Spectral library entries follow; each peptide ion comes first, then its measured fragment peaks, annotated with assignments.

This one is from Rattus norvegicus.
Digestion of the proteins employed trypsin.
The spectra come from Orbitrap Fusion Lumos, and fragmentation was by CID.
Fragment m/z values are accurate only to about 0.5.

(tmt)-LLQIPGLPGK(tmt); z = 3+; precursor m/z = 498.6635
175.10 2
230.12 2
265.71 41 y(3)++
268.15 3
331.25 2
367.21 1
376.20 3 y(1)
399.32 23 y(6)++
400.26 2
426.36 6 b(6)++
433.23 6 y(2)
434.34 2 y(2) M+1
435.89 2
438.15 2
441.51 4
442.34 2
448.55 1
453.17 2
455.56 3
456.31 1
461.11 1
462.65 4
463.26 2
464.26 1
466.08 2
468.66 10
469.37 5
470.48 3
471.46 2
473.76 3 b(7)-H2O++
475.54 2
476.66 3
477.35 2
480.26 6
481.10 8
482.84 100 b(7)++
484.24 24
484.87 10
485.77 2
489.59 10
490.25 2
492.83 6
508.74 1
511.77 3
529.27 2
530.32 59 y(3)
531.29 9
541.19 2
558.84 2
560.03 2 b(9)++
579.51 2
584.37 2 b(3)
594.99 2
641.28 1
665.37 1
697.42 16 b(4)
698.50 3 b(4) M+1
740.39 2
797.58 2
809.49 3
851.47 8 b(6)
852.51 3 b(6) M+1
964.61 14 b(7)
965.61 5 b(7) M+1
Reliability: secure, 99%

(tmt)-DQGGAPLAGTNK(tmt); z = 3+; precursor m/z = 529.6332
315.81 4
324.78 1
351.20 2
351.80 1
376.26 4 y(1)
378.36 2 b(6)++
420.87 1
434.69 4 b(7)++
435.33 3
456.44 3
465.21 3 y(7)++
465.84 1
470.40 16 b(8)++
471.31 1
473.24 5
490.30 5 y(2)
491.34 1 y(2) M+1
498.94 6 b(9)++
508.52 2
509.47 1
518.11 14
518.90 1
520.92 3
523.82 100 precursor-H2O+++
540.35 2
549.37 6
586.32 2
587.29 2 b(4)
591.30 2
597.43 2
630.30 3
631.35 2
648.37 6 y(4)
649.34 2 y(4) M+1
658.32 5 b(5)
659.33 2 b(5) M+1
701.42 2 y(5)-H2O
702.32 1
719.36 1
728.61 1
868.43 2 b(7)
869.46 1 b(7) M+1
901.51 2
902.50 1
939.47 2
940.52 1
Reliability: secure, 99%